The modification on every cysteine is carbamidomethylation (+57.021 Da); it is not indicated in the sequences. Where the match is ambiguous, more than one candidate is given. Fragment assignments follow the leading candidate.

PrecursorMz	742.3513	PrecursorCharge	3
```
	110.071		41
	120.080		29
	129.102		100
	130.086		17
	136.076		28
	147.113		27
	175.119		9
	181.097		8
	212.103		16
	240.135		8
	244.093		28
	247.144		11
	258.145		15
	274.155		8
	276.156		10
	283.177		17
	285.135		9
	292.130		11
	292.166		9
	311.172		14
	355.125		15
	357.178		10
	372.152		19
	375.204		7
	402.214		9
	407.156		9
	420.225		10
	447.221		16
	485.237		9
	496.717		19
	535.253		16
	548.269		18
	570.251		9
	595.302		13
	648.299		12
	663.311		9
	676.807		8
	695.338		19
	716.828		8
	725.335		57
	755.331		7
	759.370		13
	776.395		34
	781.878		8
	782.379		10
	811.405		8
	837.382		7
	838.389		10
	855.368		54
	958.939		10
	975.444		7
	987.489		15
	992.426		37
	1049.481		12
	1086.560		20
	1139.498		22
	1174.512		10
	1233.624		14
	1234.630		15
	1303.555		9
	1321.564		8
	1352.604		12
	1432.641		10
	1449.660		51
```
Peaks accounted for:
110.071	imm(H)
120.080	imm(F)
129.102	y1-H2O
130.086	y1-NH3
136.076	imm(Y)
147.113	y1
212.103	int(PGG)
244.093	int(QD)
247.144	int(VF)
258.145	y2-H2O
274.155	b2-H2O
276.156	y2
285.135	int(FH)
292.130	int(YQ)
292.166	b2
311.172	int(PGGV)
357.178	int(DQL)
372.152	int(QDQ)
402.214	b3-H2O
407.156	int(YQD)
420.225	b3
447.221	y4
485.237	int(QDQL)
496.717	y8(2+)
535.253	b4
548.269	y5
570.251	y9(2+)
595.302	int(PGGVFH)
648.299	y11(2+)
663.311	b5
676.807	y12(2+)
695.338	y6
716.828	y13-NH3(2+)
725.335	y13(2+)
759.370	b6-NH3
776.395	b6
781.878	y14(2+)
782.379	y14(2+) 13C
855.368	y7
958.939	y17-NH3(2+)
987.489	b9
992.426	y8
1086.560	b10
1139.498	y9
1233.624	b11
1234.630	b11 13C
1352.604	y12
1432.641	y13-NH3
1449.660	y13
Peptide call: KYQDQLPGGVFHCFTGNEK - 99%
Modified residues: only the fixed ones | Error: -2.3 ppm | Share of listed intensity explained: 87% | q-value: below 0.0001 | Order not fixed by the main ion series: K1-Y2, G16-N17

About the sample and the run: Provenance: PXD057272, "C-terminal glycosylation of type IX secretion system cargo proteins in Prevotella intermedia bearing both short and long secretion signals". Species of origin: Prevotella intermedia ATCC 25611 = DSM 20706. Conditions of this sample: strain: ATCC 25611; medium: brain-heart infusion and tryptic soy broth with hemin, vitamin K and cysteine; time: 24 h growth. Proteins were cut into peptides with trypsin. Instrument = Orbitrap Fusion Lumos.